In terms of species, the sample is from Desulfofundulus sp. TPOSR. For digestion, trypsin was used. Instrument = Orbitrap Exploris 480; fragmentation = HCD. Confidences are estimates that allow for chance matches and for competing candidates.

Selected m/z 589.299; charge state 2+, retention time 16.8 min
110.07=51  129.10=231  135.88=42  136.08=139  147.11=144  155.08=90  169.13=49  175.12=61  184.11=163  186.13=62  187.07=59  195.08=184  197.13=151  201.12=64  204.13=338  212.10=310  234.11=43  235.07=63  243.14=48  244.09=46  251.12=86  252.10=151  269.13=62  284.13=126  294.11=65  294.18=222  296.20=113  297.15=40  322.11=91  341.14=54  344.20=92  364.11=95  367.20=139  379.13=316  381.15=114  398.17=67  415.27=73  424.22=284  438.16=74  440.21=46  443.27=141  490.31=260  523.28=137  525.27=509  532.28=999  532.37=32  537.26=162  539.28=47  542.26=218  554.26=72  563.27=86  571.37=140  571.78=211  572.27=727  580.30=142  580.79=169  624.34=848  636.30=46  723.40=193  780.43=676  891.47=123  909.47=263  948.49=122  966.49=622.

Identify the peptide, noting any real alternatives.
* NPGEGVVTGYGK	0.99

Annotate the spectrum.
| m/z | ion |
|---|---|
| 129.10 | y1-H2O |
| 136.08 | immonium Y |
| 147.11 | y1 |
| 155.08 | internal PG |
| 184.11 | a2 |
| 186.13 | y2-H2O |
| 187.07 | internal GE |
| 195.08 | b2-NH3 |
| 201.12 | internal VT |
| 204.13 | y2 |
| 212.10 | b2 |
| 244.09 | internal GEG |
| 251.12 | b3-H2O |
| 252.10 | b3-NH3 |
| 269.13 | b3 |
| 284.13 | internal PGE |
| 341.14 | internal PGEG |
| 367.20 | y3 |
| 381.15 | b4-NH3 |
| 398.17 | b4 |
| 424.22 | y4 |
| 438.16 | b5-NH3 |
| 523.28 | y11-H2O^2 |
| 525.27 | y5 |
| 532.28 | y11^2 |
| 554.26 | b6 |
| 580.30 | prec-H2O^2 |
| 580.79 | prec-NH3^2 |
| 624.34 | y6 |
| 636.30 | b7-NH3 |
| 723.40 | y7 |
| 780.43 | y8 |
| 891.47 | y9-H2O |
| 909.47 | y9 |
| 948.49 | y10-H2O |
| 966.49 | y10 |